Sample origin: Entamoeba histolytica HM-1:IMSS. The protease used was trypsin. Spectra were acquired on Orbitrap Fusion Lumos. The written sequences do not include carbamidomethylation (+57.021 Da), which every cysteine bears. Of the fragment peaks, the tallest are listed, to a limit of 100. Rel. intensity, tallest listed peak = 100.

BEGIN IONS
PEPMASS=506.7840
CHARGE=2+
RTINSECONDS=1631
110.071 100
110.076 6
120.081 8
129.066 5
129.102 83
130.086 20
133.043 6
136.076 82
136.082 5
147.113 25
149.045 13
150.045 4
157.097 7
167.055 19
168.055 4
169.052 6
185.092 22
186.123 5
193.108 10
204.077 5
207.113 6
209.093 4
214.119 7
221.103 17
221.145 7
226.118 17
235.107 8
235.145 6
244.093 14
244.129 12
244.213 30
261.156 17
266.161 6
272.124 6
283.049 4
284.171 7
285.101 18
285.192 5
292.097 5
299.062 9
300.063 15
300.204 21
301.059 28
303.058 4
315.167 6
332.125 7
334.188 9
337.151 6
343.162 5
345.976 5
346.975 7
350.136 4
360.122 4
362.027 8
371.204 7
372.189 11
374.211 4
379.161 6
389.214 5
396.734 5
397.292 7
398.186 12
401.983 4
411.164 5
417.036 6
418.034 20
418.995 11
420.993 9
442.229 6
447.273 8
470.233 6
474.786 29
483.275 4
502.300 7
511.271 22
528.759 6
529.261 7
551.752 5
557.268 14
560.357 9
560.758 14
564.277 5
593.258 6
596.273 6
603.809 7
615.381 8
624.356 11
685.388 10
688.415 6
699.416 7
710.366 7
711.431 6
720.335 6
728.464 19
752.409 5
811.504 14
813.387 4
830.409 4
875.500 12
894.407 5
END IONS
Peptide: HM[Oxidation]IILQNK
Estimated probability: 99%
Modified residues: oxidation on M2 | Chemical formula: C44H77N13O12S | Monoisotopic mass: 1011.5535 Da | Precursor error: -0.1 ppm | Intensity explained: 43% | Bond coverage: 7 of 7 | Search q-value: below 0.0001 | Source protein: protein-synthesizing GTPase (EHI_132880, C4MAU7) | Location: 187-194 | Observed mass: 1011.553 Da | Stretches of unproven order: none
Peaks accounted for: 147.113 = y1, 261.156 = y2, 389.214 = y3, 502.300 = y4, 615.381 = y5, 728.464 = y6, 875.500 = y7, 285.101 = b2, 398.186 = b3, 511.271 = b4, 624.356 = b5, 752.409 = b6, 129.102 = y1-H2O, 130.086 = y1-NH3, 244.129 = y2-NH3, 371.204 = y3-H2O, 372.189 = y3-NH3, 711.431 = y6-NH3, 811.504 = y7-CH4SO, 221.103 = b2-CH4SO, 334.188 = b3-CH4SO, 447.273 = b4-CH4SO, 560.357 = b5-CH4SO, 688.415 = b6-CH4SO, 483.275 = a4, 474.786 = parent-CH4SO++, 374.211 = internal-M[Oxidation]II, 110.071 = immonium H